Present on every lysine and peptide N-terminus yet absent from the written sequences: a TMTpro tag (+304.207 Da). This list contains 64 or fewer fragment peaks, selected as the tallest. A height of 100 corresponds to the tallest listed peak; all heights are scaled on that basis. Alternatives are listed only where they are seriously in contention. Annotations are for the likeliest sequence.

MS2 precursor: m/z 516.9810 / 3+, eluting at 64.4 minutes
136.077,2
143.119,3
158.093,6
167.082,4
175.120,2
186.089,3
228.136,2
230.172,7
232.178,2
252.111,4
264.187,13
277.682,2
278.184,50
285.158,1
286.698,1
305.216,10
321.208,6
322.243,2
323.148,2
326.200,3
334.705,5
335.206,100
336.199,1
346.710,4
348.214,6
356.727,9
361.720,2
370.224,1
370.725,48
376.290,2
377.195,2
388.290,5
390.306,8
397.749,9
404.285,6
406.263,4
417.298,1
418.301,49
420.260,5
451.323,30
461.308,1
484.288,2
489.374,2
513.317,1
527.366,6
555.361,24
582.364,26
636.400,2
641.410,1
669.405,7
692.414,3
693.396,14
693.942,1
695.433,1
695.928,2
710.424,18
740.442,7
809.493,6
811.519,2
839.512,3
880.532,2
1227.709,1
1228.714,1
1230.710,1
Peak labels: 451.323 y(1) | 582.364 y(2) | 710.424 y(3) | 809.493 y(4) | 880.532 y(5) | 418.301 b(1) | 555.361 b(2) | 278.184 b(2)++ | 669.405 b(3) | 335.206 b(3)++ | 740.442 b(4) | 370.725 b(4)++ | 839.512 b(5) | 420.260 b(5)++ | 484.288 b(6)++ | 692.414 y(3)-H2O | 693.396 y(3)-NH3 | 326.200 b(3)-H2O++ | 361.720 b(4)-H2O++ | 390.306 a(1) | 527.366 a(2) | 641.410 a(3) | 811.519 a(5) | 158.093 int NA-CO | 186.089 int NA | 228.136 int VQ | 252.111 int HN | 285.158 int NAV | 323.148 int HNA | 305.216 tag ion
Suggested sequence: LHNAVQMK, 99%
Chemical formula: C56[13C]14H119N15[15N]4O17S
Calculated mass: 1547.9103 Da
Bonds covered: 7 of 7
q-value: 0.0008
Protein match: Macoilin (Maco1, Q7TQE6)
Protein positions: 439-446
Taxon: Mus musculus
Neutral mass: 1547.921 Da
Order taken from the database: none

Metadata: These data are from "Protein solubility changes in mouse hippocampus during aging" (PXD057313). Sample origin: Mus musculus. Sample details: run type: fraction series; material: hippocampus; fraction: 11. The digest was prepared with trypsin. Instrument: Orbitrap Exploris 480, HCD.